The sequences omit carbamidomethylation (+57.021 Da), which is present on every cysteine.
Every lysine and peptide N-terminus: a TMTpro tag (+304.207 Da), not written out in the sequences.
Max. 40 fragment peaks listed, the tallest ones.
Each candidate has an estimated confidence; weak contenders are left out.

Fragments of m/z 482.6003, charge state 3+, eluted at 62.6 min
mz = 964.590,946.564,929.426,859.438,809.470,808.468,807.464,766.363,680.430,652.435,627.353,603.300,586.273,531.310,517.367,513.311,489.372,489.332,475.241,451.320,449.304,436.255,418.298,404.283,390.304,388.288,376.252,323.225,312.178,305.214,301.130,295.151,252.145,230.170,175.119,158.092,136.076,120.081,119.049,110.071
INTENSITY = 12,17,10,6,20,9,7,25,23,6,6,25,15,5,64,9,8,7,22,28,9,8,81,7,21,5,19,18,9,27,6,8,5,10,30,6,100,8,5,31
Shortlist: {"LVYYQYHR": "99%"}
Modified residues: only the fixed ones; Calculated mass: 1444.7788 Da; Precursor mass error: +0.2 ppm; Protein: Cartilage-associated protein (Crtap, Q9CYD3); Observed mass: 1444.779 Da; Residues the ladder does not order: none
Peak identities: 136.076 [Y immonium], 418.298 [b1], 517.367 [b2], 110.071 [H immonium], 175.119 [y1], 305.214 [whole tag], 603.300 [y4], 766.363 [y5], 680.430 [b3], 475.241 [y3], 390.304 [a1], 586.273 [y4-NH3], 929.426 [y6], 312.178 [y2], 489.372 [a2], 295.151 [y2-NH3], 301.130 [int(YH)], 158.092 [y1-NH3], 652.435 [a3]

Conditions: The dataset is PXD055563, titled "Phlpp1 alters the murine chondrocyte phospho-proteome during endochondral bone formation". The biological source of the sample is Mus musculus. Conditions of this sample: material: chondrocytes; extract: total protein (unenriched); fraction: 03. The proteins were cleaved with trypsin. MS used: Orbitrap Fusion Lumos.